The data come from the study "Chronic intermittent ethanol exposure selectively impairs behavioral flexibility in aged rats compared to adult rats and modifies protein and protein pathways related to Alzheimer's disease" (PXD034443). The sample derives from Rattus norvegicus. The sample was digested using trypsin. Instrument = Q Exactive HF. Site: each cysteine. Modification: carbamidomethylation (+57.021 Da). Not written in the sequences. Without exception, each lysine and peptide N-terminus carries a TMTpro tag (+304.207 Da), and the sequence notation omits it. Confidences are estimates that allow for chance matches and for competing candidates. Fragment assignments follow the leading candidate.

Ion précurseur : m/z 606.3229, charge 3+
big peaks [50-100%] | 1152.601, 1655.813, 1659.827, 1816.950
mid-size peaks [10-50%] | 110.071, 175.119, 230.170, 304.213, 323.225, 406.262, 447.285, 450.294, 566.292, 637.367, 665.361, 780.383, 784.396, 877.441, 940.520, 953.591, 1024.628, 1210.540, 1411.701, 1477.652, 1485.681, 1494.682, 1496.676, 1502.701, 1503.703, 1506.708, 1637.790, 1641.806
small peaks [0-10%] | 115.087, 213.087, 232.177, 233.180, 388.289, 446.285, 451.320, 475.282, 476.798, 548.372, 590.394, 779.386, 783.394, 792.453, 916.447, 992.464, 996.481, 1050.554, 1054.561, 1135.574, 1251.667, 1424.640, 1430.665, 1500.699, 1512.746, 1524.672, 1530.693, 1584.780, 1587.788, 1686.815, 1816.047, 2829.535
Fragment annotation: 175.12 = y(1)+ | 304.21 = y(2)++ | 940.52 = y(5)+ | 1152.60 = y(7)+ | 1251.67 = y(8)+ | 1411.70 = y(9)+ | 406.26 = b(1)+ | 566.29 = b(2)+ | 665.36 = b(3)+ | 877.44 = b(5)+ | 1210.54 = b(8)+ | 590.39 = y(2)-NH3+ | 792.45 = y(4)-NH3+ | 1135.57 = y(7)-NH3+ | 637.37 = a(3)+ | 1816.95 = parent+
Sequences that fit:
1) TCVPDMSDKR, probability 99%
Mods: only the fixed ones | Calculated monoisotopic mass: 1815.9468 Da | Precursor mass error: +0.0 ppm | Cleavages seen: 6 of 9